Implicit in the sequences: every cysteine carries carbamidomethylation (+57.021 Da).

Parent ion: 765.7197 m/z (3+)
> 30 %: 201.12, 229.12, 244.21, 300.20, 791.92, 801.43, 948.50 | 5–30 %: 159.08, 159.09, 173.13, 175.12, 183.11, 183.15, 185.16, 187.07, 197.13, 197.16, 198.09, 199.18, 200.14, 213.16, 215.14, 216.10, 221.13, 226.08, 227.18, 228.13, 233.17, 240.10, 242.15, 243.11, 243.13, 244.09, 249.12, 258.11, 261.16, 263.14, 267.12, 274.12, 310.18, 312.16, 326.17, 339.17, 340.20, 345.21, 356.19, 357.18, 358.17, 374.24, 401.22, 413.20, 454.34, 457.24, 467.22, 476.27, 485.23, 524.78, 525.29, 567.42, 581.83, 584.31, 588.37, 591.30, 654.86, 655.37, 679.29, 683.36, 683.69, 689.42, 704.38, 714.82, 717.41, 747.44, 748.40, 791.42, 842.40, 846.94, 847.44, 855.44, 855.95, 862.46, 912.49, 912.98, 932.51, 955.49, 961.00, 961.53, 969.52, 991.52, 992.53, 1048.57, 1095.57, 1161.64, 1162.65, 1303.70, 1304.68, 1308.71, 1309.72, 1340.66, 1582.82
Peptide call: GEAGGITQQIGSTFFPLDSIEK (prob. 99%)
PTMs: none
Formula: C102H159N25O35
Error: -2.5 ppm
Explained intensity: 23%
Organism: Entamoeba histolytica
Residues the ladder does not order: G1-E2, G4-I6, G11-T13, S19-K22
Ion assignments: y4 (476.27), y5 (591.30), y6 (704.38), y7 (801.43), y7^2 (401.22), y8 (948.50), y9 (1095.57), y12 (1340.66), y14^2 (791.42), y15^2 (855.44), b2 (187.07), b3 (258.11), b6 (485.23), b9 (842.40), b10 (955.49), b3-H2O (240.10), b6-H2O (467.22), a2 (159.08), a6 (457.24), internal GGI (228.13), internal PLD (326.17), internal TQQ (358.17), internal PLDS (413.20)

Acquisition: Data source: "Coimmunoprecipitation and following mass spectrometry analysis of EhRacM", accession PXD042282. The sample under study is from Entamoeba histolytica HM-1:IMSS. Recorded for this sample: strain: HM-1:IMSS; material: trophozoites; genotype: empty vector (pEhEx-HA mock); treatment: DSP crosslinking; medium: BIS medium; extract: anti-HA co-immunoprecipitation eluate. Cleaved with trypsin. Instrument of acquisition: Orbitrap Fusion Lumos.